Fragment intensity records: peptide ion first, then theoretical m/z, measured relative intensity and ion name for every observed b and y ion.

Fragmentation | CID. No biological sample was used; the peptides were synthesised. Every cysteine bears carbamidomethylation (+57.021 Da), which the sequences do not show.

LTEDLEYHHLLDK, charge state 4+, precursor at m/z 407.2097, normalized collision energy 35
131.5735   1% (y2++)
147.1128   4% (y1+)
188.1155   2% (y3++)
209.1271   1% (y5+++)
215.1390   31% (b2+)
244.6576   8% (y4++)
254.8134   1% (y6+++)
262.1397   2% (y2+)
309.1678   37% (y7+++)
313.1870   3% (y5++)
344.1816   1% (b3+)
352.1821   5% (y8+++)
375.2238   5% (y3+)
380.1770   2% (b9+++)
381.7165   33% (y6++)
389.8767   99% (y9+++)
417.8717   1% (b10+++)
428.2191   10% (y10+++)
455.5663   1% (b11+++)
459.2086   47% (b4+)
471.2332   1% (y11+++)
488.3079   10% (y4+)
493.9087   17% (b12+++)
501.2324   1% (b8++)
527.7695   35% (y8++)
569.7618   4% (b9++)
572.2926   12% (b5+)
584.3115   12% (y9++)
625.3668   7% (y5+)
626.3038   3% (b10++)
641.8250   100% (y10++)
682.8459   1% (b11++)
701.3352   4% (b6+)
706.3463   6% (y11++)
740.3594   1% (b12++)
762.4257   1% (y6+)
864.3986   1% (b7+)
925.4890   1% (y7+)
1001.4575   1% (b8+)
1054.5316   1% (y8+)

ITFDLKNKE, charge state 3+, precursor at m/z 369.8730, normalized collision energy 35
148.0604   2% (y1+)
215.1390   12% (b2+)
259.6503   1% (y4++)
276.1554   1% (y2+)
316.1923   100% (y5++)
362.2074   1% (b3+)
390.1983   1% (y3+)
416.7318   1% (b7++)
447.2400   49% (y7++)
477.2344   22% (b4+)
480.7793   8% (b8++)
497.7638   74% (y8++)
518.2933   1% (y4+)
590.3184   1% (b5+)
631.3774   1% (y5+)
718.4134   1% (b6+)
746.4043   1% (y6+)
832.4564   1% (b7+)
994.5204   1% (y8+)

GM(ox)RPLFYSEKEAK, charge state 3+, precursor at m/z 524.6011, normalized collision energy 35
147.1128   1% (y1+)
174.0999   1% (y3++)
181.0863   1% (b3++)
205.0641   1% (b2+)
218.1499   28% (y2+)
229.6126   2% (b4++)
238.1474   2% (y4++)
286.1547   2% (b5++)
302.6687   1% (y5++)
346.1847   18% (y6++)
347.1925   4% (y3+)
359.6889   7% (b6++)
361.1653   4% (b3+)
427.7163   22% (y7++)
441.2206   10% (b7++)
458.2180   2% (b4+)
475.2875   7% (y4+)
484.7366   4% (b8++)
501.2505   7% (y8++)
549.2579   2% (b9++)
557.7926   1% (y9++)
571.3021   11% (b5+)
604.3301   9% (y5+)
606.3190   3% (y10++)
613.3054   4% (b10++)
677.8267   100% (b11++)
684.3695   3% (y11++)
691.3621   31% (y6+)
713.3452   5% (b12++)
718.3705   20% (b6+)
757.8872   1% (y12++)
854.4254   14% (y7+)
881.4338   6% (b7+)
968.4658   2% (b8+)
1001.4938   2% (y8+)
1097.5084   5% (b9+)
1114.5779   1% (y9+)
1225.6034   1% (b10+)

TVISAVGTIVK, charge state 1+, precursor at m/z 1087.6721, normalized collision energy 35
314.2074   2% (b3+)
359.2653   8% (y3+)
401.2395   3% (b4+)
460.3130   22% (y4+)
472.2766   22% (b5+)
517.3344   100% (y5+)
571.3450   45% (b6+)
616.4028   63% (y6+)
628.3665   16% (b7+)
687.4399   32% (y7+)
729.4141   31% (b8+)
774.4720   61% (y8+)
842.4982   15% (b9+)
887.5560   46% (y9+)
941.5666   18% (b10+)
986.6245   4% (y10+)

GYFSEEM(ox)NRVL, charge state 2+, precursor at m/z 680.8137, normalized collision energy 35
221.0921   2% (b2+)
231.1703   6% (y2+)
368.1605   6% (b3+)
387.2714   5% (y3+)
389.1998   1% (y6++)
455.1925   2% (b4+)
497.2371   3% (y8++)
501.3144   9% (y4+)
565.7322   46% (b9++)
570.7713   16% (y9++)
584.2351   11% (b5+)
615.2664   100% (b10++)
648.3497   15% (y5+)
652.3030   8% (y10++)
713.2777   2% (b6+)
777.3923   16% (y6+)
860.3131   3% (b7+)
906.4349   4% (y7+)
974.3560   5% (b8+)
993.4670   17% (y8+)
1130.4572   20% (b9+)
1140.5354   3% (y9+)

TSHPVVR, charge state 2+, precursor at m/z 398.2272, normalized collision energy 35
175.1190   3% (y1+)
189.0870   2% (b2+)
212.1030   1% (b4++)
235.6579   5% (y4++)
274.1874   2% (y2+)
304.1874   100% (y5++)
311.1714   1% (b6++)
326.1459   24% (b3+)
347.7034   5% (y6++)
373.2558   2% (y3+)
423.1987   1% (b4+)
470.3085   72% (y4+)
522.2671   1% (b5+)
607.3674   8% (y5+)
621.3355   2% (b6+)
694.3995   1% (y6+)

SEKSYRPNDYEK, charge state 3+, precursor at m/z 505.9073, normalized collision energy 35
147.1128   3% (y1+)
173.0921   1% (b3++)
216.6081   1% (b4++)
217.0819   15% (b2+)
220.1130   1% (y3++)
276.1554   2% (y2+)
298.1397   1% (b5++)
345.1768   3% (b3+)
376.1903   6% (b6++)
383.1743   2% (y6++)
424.7167   1% (b7++)
432.2089   9% (b4+)
439.2187   40% (y3+)
461.2249   4% (y7++)
481.7382   2% (b8++)
542.7565   15% (y8++)
554.2457   2% (y4+)
586.2725   98% (y9++)
595.2722   2% (b5+)
620.7833   14% (b10++)
650.3200   100% (y10++)
668.2886   2% (y5+)
685.3046   71% (b11++)
714.8413   6% (y11++)
751.3734   4% (b6+)
765.3414   8% (y6+)
848.4261   1% (b7+)
921.4424   1% (y7+)
962.4690   1% (b8+)
1077.4960   1% (b9+)
1084.5059   1% (y8+)
1171.5378   1% (y9+)
1240.5593   1% (b10+)

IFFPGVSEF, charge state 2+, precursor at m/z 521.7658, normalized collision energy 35
166.0863   11% (y1+)
261.1598   16% (b2+)
295.1288   3% (y2+)
382.1609   64% (y3+)
408.2282   39% (b3+)
481.2293   3% (y4+)
505.2809   9% (b4+)
538.2507   3% (y5+)
562.3024   2% (b5+)
635.3035   62% (y6+)
661.3708   100% (b6+)
748.4028   4% (b7+)
782.3719   1% (y7+)
877.4454   17% (b8+)
929.4404   1% (y8+)

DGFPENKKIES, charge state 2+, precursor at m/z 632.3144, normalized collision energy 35
235.0925   2% (y2+)
320.1241   8% (b3+)
348.1765   2% (y3+)
359.7083   1% (y6++)
417.1768   1% (b4+)
424.2296   1% (y7++)
472.7560   100% (y8++)
476.2715   5% (y4+)
515.2719   14% (b9++)
546.2195   12% (b5+)
546.2902   12% (y9++)
574.8010   69% (y10++)
579.7931   42% (b10++)
604.3665   7% (y5+)
660.2624   1% (b6+)
718.4094   8% (y6+)
788.3574   2% (b7+)
847.4520   4% (y7+)
916.4523   12% (b8+)
944.5048   40% (y8+)
1029.5364   14% (b9+)
1091.5731   1% (y9+)

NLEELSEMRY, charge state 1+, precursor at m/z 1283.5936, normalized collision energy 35
357.1768   1% (b3+)
469.2228   53% (y3+)
486.2195   6% (b4+)
598.2654   5% (y4+)
599.3035   6% (b5+)
685.2974   9% (y5+)
686.3356   4% (b6+)
798.3815   84% (y6+)
815.3781   5% (b7+)
927.4241   100% (y7+)
946.4186   7% (b8+)
1056.4667   10% (y8+)
1102.5198   54% (b9+)
1169.5507   13% (y9+)

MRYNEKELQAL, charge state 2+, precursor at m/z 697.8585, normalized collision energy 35
203.1390   1% (y2+)
288.1489   18% (b2+)
331.1976   8% (y3+)
347.6525   1% (b5++)
351.2133   7% (y6++)
444.2816   5% (y4+)
451.2122   6% (b3+)
476.2213   4% (b7++)
532.7633   19% (b8++)
554.2877   11% (y9++)
565.2551   62% (b4+)
596.7926   56% (b9++)
632.3112   100% (b10++)
632.3383   100% (y10++)
694.2977   2% (b5+)
822.3927   50% (b6+)
830.4618   4% (y7+)
944.5048   1% (y8+)
951.4353   48% (b7+)
1064.5193   49% (b8+)
1107.5681   7% (y9+)
1192.5779   5% (b9+)